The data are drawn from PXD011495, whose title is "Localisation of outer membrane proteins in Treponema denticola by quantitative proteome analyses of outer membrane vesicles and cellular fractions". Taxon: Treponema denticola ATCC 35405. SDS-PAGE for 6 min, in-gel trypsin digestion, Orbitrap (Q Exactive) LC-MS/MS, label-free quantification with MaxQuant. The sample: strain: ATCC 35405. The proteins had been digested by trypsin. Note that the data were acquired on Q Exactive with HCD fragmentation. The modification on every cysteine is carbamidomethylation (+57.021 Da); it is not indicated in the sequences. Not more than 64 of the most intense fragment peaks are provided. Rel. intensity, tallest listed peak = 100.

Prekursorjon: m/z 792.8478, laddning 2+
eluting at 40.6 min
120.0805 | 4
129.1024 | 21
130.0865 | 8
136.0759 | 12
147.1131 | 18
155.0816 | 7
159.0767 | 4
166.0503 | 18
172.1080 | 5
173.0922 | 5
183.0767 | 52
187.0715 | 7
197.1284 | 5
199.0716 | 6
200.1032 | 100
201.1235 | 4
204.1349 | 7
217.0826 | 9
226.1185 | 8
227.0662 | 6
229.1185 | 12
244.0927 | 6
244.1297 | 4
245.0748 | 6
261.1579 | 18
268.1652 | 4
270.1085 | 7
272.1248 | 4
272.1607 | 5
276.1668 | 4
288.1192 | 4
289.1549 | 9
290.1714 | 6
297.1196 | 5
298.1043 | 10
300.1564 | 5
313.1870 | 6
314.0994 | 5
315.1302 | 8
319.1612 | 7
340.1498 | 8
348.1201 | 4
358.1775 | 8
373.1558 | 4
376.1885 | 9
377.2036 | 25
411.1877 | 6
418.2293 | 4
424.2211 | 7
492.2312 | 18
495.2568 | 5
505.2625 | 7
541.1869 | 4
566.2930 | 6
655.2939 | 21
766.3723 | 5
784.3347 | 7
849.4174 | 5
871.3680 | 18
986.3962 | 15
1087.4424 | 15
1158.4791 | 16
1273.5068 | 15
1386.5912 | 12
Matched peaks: y1 +K (147.1131), y2 +N (261.1579), y3 +Y (424.2211), y4 +A (495.2568), y5 +A (566.2930), y7 +AE (766.3723), b2 +ED (245.0748), y1-H2O (129.1024), y1-NH3 (130.0865), y2-NH3 (244.1297), b2-H2O (227.0662), b3-H2O (298.1043), b5-H2O (541.1869), a2 (217.0826), a3 (288.1192), precursor-NH3 2+ (784.3347), immonium Y (136.0759)
Assignment: EDAQDIM(ox)AEAAYNK, 0.99
Mods: oxidation on M7; Elemental formula: C65H101N17O27S; Precursor mass error: +2.3 ppm; Explained intensity: 22%; Backbone bonds with an ion: 7 of 13; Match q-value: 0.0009; From protein: DUF1490 domain-containing protein (TDE_0472, Q73QH1); Organism: Treponema denticola; Measured neutral mass: 1583.681 Da